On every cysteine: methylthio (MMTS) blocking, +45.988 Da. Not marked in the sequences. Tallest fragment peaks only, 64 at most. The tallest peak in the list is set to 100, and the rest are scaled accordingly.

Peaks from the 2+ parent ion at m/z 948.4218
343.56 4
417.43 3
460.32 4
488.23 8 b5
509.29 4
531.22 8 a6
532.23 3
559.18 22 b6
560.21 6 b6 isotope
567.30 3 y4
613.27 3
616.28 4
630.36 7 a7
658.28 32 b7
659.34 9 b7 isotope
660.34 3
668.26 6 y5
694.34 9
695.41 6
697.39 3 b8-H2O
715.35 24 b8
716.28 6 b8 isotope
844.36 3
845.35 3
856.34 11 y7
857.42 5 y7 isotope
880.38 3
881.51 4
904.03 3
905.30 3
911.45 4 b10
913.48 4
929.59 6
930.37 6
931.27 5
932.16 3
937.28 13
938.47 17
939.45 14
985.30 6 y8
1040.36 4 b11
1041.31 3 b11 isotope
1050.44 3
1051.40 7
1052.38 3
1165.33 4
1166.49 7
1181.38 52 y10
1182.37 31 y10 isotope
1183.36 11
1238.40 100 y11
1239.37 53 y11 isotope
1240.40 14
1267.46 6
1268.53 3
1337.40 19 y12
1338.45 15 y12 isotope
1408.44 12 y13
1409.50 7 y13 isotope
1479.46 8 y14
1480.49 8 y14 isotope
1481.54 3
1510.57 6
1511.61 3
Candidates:
  CPAVAAVGPVEGMTDYNR [secure, 99%]
Calculated mass: 1894.8376 Da
Bond coverage: 9 of 17
Protein's organism: Bemisia tabaci
Precursor neutral mass: 1894.829 Da

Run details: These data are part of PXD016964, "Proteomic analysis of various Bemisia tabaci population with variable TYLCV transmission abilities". The biological material was derived from Bemisia tabaci. Recorded for this sample: material: whole adult insects; medium: cotton seedlings. The proteins had been digested by trypsin. The data come from LTQ Orbitrap Velos. Fragment m/z values are accurate only to about 0.5.